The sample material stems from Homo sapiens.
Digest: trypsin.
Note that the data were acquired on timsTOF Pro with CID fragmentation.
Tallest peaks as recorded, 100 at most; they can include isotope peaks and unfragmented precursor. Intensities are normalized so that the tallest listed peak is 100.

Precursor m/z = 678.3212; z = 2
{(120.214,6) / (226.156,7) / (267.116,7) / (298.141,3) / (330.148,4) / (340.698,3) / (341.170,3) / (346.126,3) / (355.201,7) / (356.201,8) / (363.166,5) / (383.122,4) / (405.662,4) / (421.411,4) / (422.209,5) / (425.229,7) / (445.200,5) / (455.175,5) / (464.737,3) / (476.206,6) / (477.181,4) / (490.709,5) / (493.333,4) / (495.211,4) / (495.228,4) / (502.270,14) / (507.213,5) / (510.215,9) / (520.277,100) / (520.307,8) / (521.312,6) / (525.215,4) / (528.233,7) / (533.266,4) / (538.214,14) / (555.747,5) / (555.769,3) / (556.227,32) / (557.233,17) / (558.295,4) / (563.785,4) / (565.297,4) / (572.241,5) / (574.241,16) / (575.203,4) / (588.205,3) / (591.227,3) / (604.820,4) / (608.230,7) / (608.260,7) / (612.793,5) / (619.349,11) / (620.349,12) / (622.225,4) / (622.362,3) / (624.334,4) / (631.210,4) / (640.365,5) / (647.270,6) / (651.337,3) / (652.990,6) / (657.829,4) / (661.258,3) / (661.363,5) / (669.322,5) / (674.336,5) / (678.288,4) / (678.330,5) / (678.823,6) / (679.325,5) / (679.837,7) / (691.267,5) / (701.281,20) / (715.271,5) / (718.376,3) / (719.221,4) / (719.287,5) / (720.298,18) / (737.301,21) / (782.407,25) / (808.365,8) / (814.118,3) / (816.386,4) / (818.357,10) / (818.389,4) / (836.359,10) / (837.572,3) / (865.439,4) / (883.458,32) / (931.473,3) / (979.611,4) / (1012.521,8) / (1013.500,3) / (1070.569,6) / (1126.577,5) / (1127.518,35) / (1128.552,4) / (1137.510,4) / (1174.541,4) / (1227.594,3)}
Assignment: no confident match